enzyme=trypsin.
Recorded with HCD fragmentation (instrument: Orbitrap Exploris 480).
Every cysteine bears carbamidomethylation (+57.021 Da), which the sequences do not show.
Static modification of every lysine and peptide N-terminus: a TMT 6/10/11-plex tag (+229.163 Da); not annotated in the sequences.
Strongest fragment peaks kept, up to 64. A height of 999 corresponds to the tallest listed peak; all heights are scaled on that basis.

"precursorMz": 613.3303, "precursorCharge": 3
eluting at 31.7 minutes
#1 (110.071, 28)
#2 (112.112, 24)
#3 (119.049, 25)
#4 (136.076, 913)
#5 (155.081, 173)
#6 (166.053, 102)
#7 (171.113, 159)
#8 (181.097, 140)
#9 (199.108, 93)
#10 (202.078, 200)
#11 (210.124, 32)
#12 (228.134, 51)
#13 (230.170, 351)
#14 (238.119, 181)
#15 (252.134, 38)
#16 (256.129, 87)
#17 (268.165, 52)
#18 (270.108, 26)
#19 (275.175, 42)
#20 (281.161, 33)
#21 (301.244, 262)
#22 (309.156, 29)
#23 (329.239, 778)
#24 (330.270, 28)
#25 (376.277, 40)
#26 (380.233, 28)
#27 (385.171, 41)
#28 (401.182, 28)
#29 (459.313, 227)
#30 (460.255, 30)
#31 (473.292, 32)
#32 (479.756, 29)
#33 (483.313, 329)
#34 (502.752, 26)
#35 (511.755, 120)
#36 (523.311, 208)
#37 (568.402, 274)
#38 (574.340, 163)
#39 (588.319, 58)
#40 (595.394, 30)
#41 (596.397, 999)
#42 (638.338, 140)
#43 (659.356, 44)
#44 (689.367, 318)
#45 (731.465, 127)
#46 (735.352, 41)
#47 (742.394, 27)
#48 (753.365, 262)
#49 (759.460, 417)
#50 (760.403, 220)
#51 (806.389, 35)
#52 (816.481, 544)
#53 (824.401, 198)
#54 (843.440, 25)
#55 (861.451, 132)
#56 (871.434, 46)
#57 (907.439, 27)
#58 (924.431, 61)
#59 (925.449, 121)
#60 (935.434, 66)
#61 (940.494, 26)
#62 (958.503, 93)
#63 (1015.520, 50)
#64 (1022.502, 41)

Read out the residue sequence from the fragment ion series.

The precursor sits at m/z 613.3303 with charge 3+, so the neutral mass is 1836.969 Da.

y series, reading in from the C-terminus, initial value water plus a proton (19.018):
y1 166.053: +147.035 = M(+15.99)
y2 523.311: +357.258 = K(+229.16)
y3 638.338: +115.027 = D
y4 753.365: +115.027 = D
y5 824.401: +71.036 = A
y6 925.449: +101.048 = T
y7 1022.502: +97.053 = P
Last y ion to whole peptide (MH+): 815.47 = a gap, left open

Stepping through the b ions from the N-terminus, beginning from a proton (1.007):
b1 329.239: +328.232 = V with the terminal +229.16
b3 483.313: +154.074 = possibly G + P (order not shown)
b4 596.397: +113.084 = L/I
b5 759.460: +163.063 = Y
b6 816.481: +57.021 = G

That gives V<154.074>LYGPTADDKM(+15.99); these steps do not settle the rest. Leu and Ile weigh the same, so both are written L.

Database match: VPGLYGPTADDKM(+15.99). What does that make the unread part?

154.074 = PG (calculated 154.074)
Total: 1836.970 Da calculated, 1836.969 Da from the precursor.

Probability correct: 0.99
Fragment matches: 136.076 Y immonium, 155.081 internal PG, 166.053 y1, 171.113 internal GL, 181.097 internal PT-H2O, 199.108 internal PT, 230.170 intact tag, 238.119 internal GPT-H2O, 256.129 internal GPT, 268.165 internal PGL, 301.244 a1, 329.239 b1, 385.171 internal PTAD, 459.313 y2-CH4SO, 473.292 internal DK, 479.756 y7-CH4SO++, 483.313 b3, 502.752 y7-H2O++, 511.755 y7++, 523.311 y2, 568.402 a4, 574.340 y3-CH4SO, 588.319 internal DDK, 596.397 b4, 638.338 y3, 659.356 internal ADDK, 689.367 y4-CH4SO, 731.465 a5, 735.352 y4-H2O, 753.365 y4, 759.460 b5, 760.403 y5-CH4SO, 806.389 y5-H2O, 816.481 b6, 824.401 y5, 861.451 y6-CH4SO, 907.439 y6-H2O, 925.449 y6, 958.503 y7-CH4SO, 1015.520 y8-CH4SO, 1022.502 y7